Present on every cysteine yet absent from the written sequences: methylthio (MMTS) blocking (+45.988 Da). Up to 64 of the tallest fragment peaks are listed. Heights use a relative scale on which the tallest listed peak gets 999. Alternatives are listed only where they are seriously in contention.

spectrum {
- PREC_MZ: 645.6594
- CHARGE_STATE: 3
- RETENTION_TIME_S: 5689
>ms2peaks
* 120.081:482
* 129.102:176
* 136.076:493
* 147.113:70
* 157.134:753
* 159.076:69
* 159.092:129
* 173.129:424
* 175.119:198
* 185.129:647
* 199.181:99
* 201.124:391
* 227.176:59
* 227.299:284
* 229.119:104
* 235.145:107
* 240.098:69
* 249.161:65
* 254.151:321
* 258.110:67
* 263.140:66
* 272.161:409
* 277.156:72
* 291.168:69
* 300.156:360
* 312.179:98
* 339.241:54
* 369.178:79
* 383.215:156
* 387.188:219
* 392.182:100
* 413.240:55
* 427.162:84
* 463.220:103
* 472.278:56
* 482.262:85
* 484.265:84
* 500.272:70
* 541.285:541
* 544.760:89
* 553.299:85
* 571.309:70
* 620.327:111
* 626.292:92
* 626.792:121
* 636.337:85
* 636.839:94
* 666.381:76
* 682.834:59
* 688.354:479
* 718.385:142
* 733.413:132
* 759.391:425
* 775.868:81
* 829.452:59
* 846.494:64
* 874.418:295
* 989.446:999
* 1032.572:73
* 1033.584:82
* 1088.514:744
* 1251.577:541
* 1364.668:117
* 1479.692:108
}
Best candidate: LASLADLYVN[Deamidated]DAFGTAHR
ID confidence: confident, 99%
Modified residues: deamidation on N10
Chemical formula: C86H131N23O28
Cleavages seen: 16 of 17
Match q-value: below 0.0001
Measured neutral mass: 1933.956 Da
Ion assignments: 989.446 = y9, 157.134 = a2, 1088.514 = y10, 185.129 = b2, 1251.577 = y11, 541.285 = y5, 136.076 = immonium Y, 120.081 = immonium F, 688.354 = y6, 759.391 = y7, 173.129 = int. SL-CO, 272.161 = b3, 201.124 = int. SL, 300.156 = int. LAD, 254.151 = b3-H2O, 874.418 = y8, 387.188 = int. SLAD, 175.119 = y1, 383.215 = y3, 626.792 = y11^2+i, 1364.668 = y12, 1479.692 = y13, 235.145 = int. YV-CO, 229.119 = int. DL, 463.220 = int. ADLY, 392.182 = int. DLY, 312.179 = y2, 626.292 = y11^2, 544.760 = y10^2, 553.299 = b6-H2O, 484.265 = y4, 775.868 = y14^2, 666.381 = b7-H2O, 277.156 = int. LY, 571.309 = b6, 159.076 = int. AS, 263.140 = int. YV, 249.161 = int. LY-CO, 682.834 = y12^2, 829.452 = b8-H2O, 413.240 = int. LADL

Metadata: Taxon: Arabidopsis thaliana. Recorded for this sample: strain: Col-0; material: seedlings, 7-day-old; extract: streptavidin pull-down of biotinylated proteins, on-bead trypsin digest. enzyme=trypsin. How were the spectra acquired? On Orbitrap Exploris 480, using HCD.